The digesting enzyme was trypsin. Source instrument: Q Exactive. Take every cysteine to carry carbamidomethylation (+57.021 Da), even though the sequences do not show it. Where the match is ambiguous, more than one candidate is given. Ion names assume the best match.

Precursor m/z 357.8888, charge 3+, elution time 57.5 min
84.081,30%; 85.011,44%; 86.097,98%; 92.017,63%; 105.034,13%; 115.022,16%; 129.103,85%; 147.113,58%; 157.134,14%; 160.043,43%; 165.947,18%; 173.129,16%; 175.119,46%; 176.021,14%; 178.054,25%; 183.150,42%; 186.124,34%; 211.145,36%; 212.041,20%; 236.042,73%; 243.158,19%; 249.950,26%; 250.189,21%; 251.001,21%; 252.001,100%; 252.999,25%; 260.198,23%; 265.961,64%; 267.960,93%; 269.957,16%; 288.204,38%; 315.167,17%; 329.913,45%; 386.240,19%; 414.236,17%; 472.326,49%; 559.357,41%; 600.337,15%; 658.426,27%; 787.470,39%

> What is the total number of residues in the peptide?
It has 10 residues.

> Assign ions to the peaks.
175.119 (y1 +R); 288.204 (y2 +I); 472.326 (y4 +LA); 559.357 (y5 +S); 658.426 (y6 +V); 787.470 (y7 +E); 414.236 (b4); 600.337 (b6 +VS); 129.103 (a2); 386.240 (a4); 315.167 (int(GKE)); 84.081 (imm(K-NH3)); 86.097 (imm(L/I))

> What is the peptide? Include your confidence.
VGKEVSLAIR [99%]

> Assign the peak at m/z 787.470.
m/z 787.470: y7, the last 7 residues (EVSLAIR), charge 1+.

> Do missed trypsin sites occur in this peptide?
1, after K3.

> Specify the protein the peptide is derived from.
Small ribosomal subunit protein uS5 (Tc00.1047053503833.40, Q4DIZ9, Trypanosoma cruzi), residues 124 to 133; it is shared, with other genes numbering 2.

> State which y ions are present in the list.
y1, y2, y4, y5, y6 and y7.